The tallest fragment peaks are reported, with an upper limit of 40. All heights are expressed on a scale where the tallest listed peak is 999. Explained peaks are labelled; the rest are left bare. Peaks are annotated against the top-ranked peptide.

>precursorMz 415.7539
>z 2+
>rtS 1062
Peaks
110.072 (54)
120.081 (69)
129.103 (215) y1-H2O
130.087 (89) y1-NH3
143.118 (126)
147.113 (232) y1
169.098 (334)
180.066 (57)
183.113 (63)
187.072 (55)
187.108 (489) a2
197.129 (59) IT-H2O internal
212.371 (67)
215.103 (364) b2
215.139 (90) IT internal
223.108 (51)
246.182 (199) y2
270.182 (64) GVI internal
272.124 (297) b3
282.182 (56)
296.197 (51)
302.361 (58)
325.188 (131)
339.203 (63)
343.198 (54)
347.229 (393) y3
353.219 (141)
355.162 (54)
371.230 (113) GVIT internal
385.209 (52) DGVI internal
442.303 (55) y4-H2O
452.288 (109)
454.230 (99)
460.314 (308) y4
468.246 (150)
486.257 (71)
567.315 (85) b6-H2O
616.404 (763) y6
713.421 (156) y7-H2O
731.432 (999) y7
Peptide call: VDGVITVK
Match probability: 0.99
PTMs: none | Species: Legionella pneumophila | Order taken from the database: none

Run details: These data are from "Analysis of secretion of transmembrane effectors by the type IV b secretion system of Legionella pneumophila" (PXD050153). This sample is of Legionella pneumophila origin. The digest was prepared with trypsin. The instrument was Q Exactive, and the fragmentation method was HCD.